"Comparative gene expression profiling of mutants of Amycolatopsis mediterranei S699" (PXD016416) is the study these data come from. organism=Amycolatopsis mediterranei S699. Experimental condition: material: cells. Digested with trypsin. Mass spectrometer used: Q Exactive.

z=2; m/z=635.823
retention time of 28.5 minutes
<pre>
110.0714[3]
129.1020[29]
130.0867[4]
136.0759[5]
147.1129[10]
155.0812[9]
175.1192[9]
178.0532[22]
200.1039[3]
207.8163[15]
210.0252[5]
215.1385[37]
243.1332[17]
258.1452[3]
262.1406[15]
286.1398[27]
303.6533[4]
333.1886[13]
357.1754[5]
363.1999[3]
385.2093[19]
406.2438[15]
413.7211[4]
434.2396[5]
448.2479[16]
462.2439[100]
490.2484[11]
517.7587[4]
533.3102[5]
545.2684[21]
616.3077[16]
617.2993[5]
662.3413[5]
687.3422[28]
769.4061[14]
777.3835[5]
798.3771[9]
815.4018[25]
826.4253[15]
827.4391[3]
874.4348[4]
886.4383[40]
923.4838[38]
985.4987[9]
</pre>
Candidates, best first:
1) ADVVAQAAPDASR	near certain
Molecular formula: C52H87N17O20 | Calculated monoisotopic mass: 1269.6313 Da | Matched intensity: 34% | Cleavages seen: 8 of 12 | Protein's organism: Amycolatopsis mediterranei | Residues the ladder does not order: A1-V3, P9-D10, A11-S12
Peak identities: 175.1192 -> y1, 258.1452 -> a3, 286.1398 -> b3, 333.1886 -> y3, 385.2093 -> b4, 545.2684 -> y5, 616.3077 -> y6, 687.3422 -> y7, 798.3771 -> y8-NH3, 815.4018 -> y8, 886.4383 -> y9, 985.4987 -> y10